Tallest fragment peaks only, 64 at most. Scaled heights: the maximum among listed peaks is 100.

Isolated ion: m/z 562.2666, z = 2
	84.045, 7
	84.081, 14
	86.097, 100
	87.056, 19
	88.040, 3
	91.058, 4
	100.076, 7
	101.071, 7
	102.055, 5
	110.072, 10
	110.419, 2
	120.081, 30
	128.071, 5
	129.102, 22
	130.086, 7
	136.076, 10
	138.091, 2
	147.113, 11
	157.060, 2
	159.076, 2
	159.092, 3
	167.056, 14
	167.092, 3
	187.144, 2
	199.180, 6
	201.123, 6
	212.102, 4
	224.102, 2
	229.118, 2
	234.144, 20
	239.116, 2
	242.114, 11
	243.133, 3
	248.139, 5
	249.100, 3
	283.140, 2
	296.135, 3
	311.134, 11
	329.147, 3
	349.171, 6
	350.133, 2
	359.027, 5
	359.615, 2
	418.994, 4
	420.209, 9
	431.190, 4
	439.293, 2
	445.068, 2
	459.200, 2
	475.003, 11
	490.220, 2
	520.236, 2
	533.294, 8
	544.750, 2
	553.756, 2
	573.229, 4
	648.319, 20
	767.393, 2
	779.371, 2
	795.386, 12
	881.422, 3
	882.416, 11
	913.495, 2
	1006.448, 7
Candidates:
  [+27.9949]-VNSFDLADSK (80%)
Measured neutral mass: 1122.519 Da
Labelled peaks:
- 84.081: immonium K-NH3
- 86.097: immonium L/I
- 87.056: immonium N
- 88.040: immonium D
- 100.076: a1
- 120.081: immonium F
- 128.071: b1
- 129.102: y1-H2O
- 130.086: y1-NH3
- 147.113: y1
- 201.123: int DL-CO
- 224.102: b2-H2O
- 229.118: int DL
- 234.144: y2
- 242.114: b2
- 311.134: b3-H2O
- 329.147: b3
- 349.171: y3
- 350.133: int SFD
- 420.209: y4
- 490.220: y9-NH3++
- 533.294: y5
- 553.756: precursor-NH3++
- 573.229: b5-H2O
- 648.319: y6
- 795.386: y7
- 882.416: y8

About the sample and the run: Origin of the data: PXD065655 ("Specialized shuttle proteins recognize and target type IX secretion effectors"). The sample derives from Flavobacterium johnsoniae. Sample conditions: strain: CJ1827 (streptomycin-resistant derivative of ATCC 17061); material: cell lysate; medium: Casitone Yeast Extract (CYE); extract: anti-GFP co-immunoprecipitation after DSSO cross-linking. Enzyme: trypsin. The mass spectrometer was Q Exactive Plus. Fragment peaks have been charge-reduced to 1+ wherever their charge could be determined.